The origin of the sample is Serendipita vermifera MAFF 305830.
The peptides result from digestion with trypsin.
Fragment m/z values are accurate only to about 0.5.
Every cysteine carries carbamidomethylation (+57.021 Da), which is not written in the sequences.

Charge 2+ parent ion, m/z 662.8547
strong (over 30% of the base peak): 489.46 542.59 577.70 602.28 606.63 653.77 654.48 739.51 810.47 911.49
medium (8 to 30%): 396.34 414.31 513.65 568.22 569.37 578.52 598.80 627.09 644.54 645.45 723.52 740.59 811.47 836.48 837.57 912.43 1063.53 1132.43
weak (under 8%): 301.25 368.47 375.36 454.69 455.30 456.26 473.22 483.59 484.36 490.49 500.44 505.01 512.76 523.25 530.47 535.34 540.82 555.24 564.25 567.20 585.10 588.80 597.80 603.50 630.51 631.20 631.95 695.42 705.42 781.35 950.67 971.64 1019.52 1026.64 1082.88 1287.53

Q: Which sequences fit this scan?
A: IGAGDTAHINLSR
Confidence: 99%
Could also be: none close

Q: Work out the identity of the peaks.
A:
m/z 375.36: y(3)
m/z 396.34: b(5)-H2O
m/z 414.31: b(5)
m/z 489.46: y(4)
m/z 490.49: y(4) isotope
m/z 513.65: y(9)++
m/z 542.59: y(10)++
m/z 568.22: b(7)-H2O
m/z 577.70: y(11)++
m/z 602.28: y(5)
m/z 606.63: y(12)++
m/z 653.77: p-H2O++
m/z 695.42: a(8)
m/z 705.42: b(8)-H2O
m/z 723.52: b(8)
m/z 739.51: y(6)
m/z 740.59: y(6) isotope
m/z 810.47: y(7)
m/z 811.47: y(7) isotope
m/z 836.48: b(9)
m/z 837.57: b(9) isotope
m/z 911.49: y(8)
m/z 912.43: y(8) isotope
m/z 950.67: b(10)
m/z 1026.64: y(9)
m/z 1063.53: b(11)